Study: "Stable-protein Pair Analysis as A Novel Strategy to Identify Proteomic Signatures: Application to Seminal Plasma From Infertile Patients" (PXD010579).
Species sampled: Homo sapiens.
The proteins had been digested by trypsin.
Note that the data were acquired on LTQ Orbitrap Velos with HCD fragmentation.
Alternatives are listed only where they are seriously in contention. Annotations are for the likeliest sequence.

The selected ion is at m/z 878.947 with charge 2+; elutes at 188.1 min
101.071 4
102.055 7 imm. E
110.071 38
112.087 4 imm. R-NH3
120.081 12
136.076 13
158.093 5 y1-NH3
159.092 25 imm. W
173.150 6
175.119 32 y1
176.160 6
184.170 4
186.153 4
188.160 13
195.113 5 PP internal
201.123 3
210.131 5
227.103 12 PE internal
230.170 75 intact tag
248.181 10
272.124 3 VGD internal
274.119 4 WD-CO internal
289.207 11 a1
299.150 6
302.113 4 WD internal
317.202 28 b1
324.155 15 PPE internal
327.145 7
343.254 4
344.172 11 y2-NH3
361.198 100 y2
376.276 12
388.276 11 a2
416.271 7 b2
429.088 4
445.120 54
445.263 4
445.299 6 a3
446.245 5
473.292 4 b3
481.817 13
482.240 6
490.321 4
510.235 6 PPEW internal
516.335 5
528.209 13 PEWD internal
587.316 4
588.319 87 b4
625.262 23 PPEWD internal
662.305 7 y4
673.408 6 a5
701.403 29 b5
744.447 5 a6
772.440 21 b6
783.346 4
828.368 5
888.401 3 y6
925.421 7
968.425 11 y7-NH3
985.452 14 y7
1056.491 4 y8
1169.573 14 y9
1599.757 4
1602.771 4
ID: (tmt)-SVGDLAPPEWDWR
ID confidence: very high
Monoisotopic mass: 1755.8783 Da
Backbone bonds with an ion: 10 of 12
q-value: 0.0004
Source protein: Cathepsin F (CTSF, Q9UBX1)
Protein positions: 266-278
Order not shown by the fragments: P8-E9, W10-D11